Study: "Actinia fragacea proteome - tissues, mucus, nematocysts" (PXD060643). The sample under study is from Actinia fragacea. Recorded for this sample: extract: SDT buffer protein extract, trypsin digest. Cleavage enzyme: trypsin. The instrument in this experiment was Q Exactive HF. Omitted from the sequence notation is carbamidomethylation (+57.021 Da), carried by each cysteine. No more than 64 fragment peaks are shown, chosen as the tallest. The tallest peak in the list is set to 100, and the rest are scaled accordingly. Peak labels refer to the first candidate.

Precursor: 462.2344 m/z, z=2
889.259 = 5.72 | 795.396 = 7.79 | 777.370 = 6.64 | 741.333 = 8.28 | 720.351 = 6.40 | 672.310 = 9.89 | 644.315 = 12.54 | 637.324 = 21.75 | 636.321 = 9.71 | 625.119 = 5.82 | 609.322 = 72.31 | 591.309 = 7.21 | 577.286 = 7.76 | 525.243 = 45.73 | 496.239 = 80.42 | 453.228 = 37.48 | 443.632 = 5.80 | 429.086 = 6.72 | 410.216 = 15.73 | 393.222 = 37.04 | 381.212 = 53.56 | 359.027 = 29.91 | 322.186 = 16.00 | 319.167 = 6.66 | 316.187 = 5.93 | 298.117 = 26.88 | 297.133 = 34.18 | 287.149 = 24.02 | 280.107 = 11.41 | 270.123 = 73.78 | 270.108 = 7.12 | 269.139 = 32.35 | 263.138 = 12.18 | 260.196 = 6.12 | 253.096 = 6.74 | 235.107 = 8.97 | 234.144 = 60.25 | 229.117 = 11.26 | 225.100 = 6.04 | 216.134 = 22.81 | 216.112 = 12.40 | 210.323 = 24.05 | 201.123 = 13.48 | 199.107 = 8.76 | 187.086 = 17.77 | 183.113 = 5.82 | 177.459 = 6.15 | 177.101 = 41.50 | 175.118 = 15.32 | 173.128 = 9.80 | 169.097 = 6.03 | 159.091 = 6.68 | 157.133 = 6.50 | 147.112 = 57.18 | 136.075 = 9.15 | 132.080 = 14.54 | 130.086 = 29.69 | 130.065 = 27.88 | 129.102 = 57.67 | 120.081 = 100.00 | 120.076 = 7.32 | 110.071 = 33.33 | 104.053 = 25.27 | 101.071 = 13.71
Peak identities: [(147.112, "y1+ +K"), (234.144, "y2+ +S"), (381.212, "y3+ +F"), (496.239, "y4+ +D"), (609.322, "y5+ +L"), (795.396, "y6+ +W"), (129.102, "y1-H2O+"), (130.086, "y1-NH3+"), (216.134, "y2-H2O+"), (591.309, "y5-H2O+"), (297.133, "b2-H2O+"), (298.117, "b2-NH3+"), (410.216, "b3-H2O+"), (525.243, "b4-H2O+"), (672.310, "b5-H2O+"), (101.071, "a1+"), (287.149, "a2+"), (453.228, "parent-H2O++"), (201.123, "internal-LD-CO"), (229.117, "internal-LD"), (235.107, "internal-FS"), (120.081, "imm. F"), (159.091, "imm. W")]
First choice: QWLDFSK [99%]
Mods: none
Precursor error: -0.7 ppm
Explained intensity: 56%
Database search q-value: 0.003
Measured neutral mass: 922.454 Da